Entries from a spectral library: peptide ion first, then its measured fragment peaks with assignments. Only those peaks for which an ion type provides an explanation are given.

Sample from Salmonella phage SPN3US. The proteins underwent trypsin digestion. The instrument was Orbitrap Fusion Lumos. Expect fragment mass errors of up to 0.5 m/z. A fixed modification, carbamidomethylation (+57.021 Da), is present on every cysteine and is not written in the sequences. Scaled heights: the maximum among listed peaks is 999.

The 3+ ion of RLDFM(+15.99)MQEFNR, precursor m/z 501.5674
120.2	269	immonium F
129.1	93	a1
157.1	108	y1-H2O
158.1	113	y1-NH3
175.1	353	y1
272.2	126	y2-NH3
289.2	102	y2
340.2	110	b5++
385.2	517	b3
386.4	86	b3 isotope
436.2	429	y3
514.3	103	b4-H2O
532.3	999	b4
533.3	125	b4 isotope
547.2	97	y4-H2O
565.3	868	y4
566.2	111	y4 isotope
662.3	77	b5-NH3
679.3	552	b5
680.3	118	b5 isotope
693.2	560	y5
694.3	105	y5 isotope
810.3	119	b6
824.3	293	y6
938.4	211	b7
Conf.: 98%

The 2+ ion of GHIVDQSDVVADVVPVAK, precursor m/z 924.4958
129.2	120	y1-H2O
147.1	72	y1
167.0	88	a2
195.1	766	b2
200.2	54	y2-H2O
218.1	244	y2
280.1	45	a3
300.2	56	y3-NH3
308.2	704	b3
317.2	45	y3
379.3	51	a4
396.3	49	y4-H2O
407.2	167	b4
414.3	999	y4
415.3	48	y4 isotope
513.3	111	y5
522.2	136	b5
612.4	71	y6
650.3	84	b6
727.4	53	y7
798.5	100	y8
852.3	101	b8
897.5	81	y9
951.4	116	b9
996.5	42	y10
1050.4	91	b10
1198.6	50	y12
1236.4	55	b12
1335.5	59	b13
Conf.: 99%

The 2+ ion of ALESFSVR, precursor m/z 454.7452
120.1	120	immonium F
157.1	999	a2 or y1-H2O
175.1	164	y1
185.1	287	b2
257.1	39	y2-NH3
274.1	38	y2
344.2	60	y3-NH3
361.2	144	y3
373.2	34	a4
508.2	116	y4
509.1	18	y4 isotope
578.2	24	y5-NH3
595.3	556	y5
596.3	31	y5 isotope
706.3	186	y6-H2O or a7
724.3	926	y6
725.3	45	y6 isotope
837.3	38	y7
Conf.: 99%

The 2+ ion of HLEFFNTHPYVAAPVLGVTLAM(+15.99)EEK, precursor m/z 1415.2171
223.1	413	a2
251.2	799	b2
258.1	951	y2-H2O
362.2	229	b3-H2O
380.1	395	b3
387.2	263	y3-H2O
405.2	217	y3
527.2	335	b4
552.2	496	y4
623.3	595	y5
674.3	427	b5
736.2	260	y6
764.5	437	b13++
788.3	449	b6
837.3	413	y7
861.4	352	a7
871.4	400	b7-H2O
889.4	626	b7
947.7	580	b17++
993.3	343	y9
998.4	594	a8
1008.3	383	b8-H2O
1026.3	999	b8
1027.4	805	b8 isotope
Conf.: 99%